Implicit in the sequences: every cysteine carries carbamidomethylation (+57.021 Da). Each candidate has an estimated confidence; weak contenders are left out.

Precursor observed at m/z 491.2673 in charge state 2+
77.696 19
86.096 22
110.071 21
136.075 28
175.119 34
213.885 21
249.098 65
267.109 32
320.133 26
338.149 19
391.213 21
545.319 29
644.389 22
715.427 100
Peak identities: 86.10 -> Imm-L/I; 110.07 -> Imm-H; 175.12 -> y1; 249.10 -> b2-H2O; 267.11 -> b2; 320.13 -> b3-H2O; 338.15 -> b3; 545.32 -> y4; 644.39 -> y5; 715.43 -> y6
Likeliest peptide: EHAVWALR
Assignment confidence: 99%
Modifications: none
Elemental formula: C45H68N14O11
Cleavages seen: 4 of 7
Neutral mass: 980.520 Da
Residues the ladder does not order: E1-H2, W5-L7

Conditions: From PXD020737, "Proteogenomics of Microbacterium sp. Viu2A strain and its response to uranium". The sample analysed here came from Microbacterium sp. Proteins separated briefly by SDS-PAGE, excised as polyacrylamide bands, trypsin-digested; peptides analysed by nanoLC-MS/MS on a Q Exactive HF with a 180-min gradient. Conditions of this sample: strain: Viu2A. Proteolysis was carried out with trypsin. The instrument used was Q Exactive HF.